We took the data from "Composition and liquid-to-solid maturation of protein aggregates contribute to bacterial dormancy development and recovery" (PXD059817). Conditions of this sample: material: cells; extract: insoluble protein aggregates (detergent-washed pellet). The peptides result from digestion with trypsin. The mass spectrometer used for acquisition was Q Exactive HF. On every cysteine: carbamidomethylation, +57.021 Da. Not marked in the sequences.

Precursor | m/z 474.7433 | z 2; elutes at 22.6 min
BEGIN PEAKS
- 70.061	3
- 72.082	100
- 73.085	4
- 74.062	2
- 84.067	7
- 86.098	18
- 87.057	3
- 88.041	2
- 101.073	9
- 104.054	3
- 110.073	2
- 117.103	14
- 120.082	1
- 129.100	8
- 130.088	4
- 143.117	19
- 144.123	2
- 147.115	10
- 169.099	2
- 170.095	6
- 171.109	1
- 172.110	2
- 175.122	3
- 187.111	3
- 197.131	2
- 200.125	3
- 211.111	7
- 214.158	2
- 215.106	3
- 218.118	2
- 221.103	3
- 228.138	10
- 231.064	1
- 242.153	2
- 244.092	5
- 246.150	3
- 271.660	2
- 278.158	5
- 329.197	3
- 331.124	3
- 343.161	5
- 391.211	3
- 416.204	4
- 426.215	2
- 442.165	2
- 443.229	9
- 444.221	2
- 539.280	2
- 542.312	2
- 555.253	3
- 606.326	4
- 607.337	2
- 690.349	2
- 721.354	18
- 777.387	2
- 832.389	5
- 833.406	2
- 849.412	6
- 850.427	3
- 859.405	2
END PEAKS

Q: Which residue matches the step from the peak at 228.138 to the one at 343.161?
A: The two peaks differ by 115.023; this matches aspartate (D), residue mass 115.027.

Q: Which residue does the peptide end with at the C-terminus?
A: K = lysine.

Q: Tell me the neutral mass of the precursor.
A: Take the m/z, subtract 1.00728, multiply what remains by 2, and you get 947.472 Da.

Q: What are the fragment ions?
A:
72.08 imm(V)
73.09 imm(V) M+1
86.10 imm(L/I)
104.05 imm(M)
130.09 y1-NH3
147.12 y1
211.11 b2-NH3
228.14 b2
244.09 QD internal
278.16 y2
331.12 QDS internal
343.16 b3
416.20 y7-H2O²⁺
606.33 y5
721.35 y6
832.39 y7-NH3
849.41 y7

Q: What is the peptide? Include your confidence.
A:
1. VQDSQLMK (0.98)

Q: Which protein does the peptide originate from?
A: Riboflavin synthase (ribC, P0AFU8), residues 125 to 132.

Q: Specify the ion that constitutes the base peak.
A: It is imm(V) at m/z 72.082: the immonium ion of valine.

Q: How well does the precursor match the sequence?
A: The m/z calculates to 474.7446, so the error is -2.7 ppm.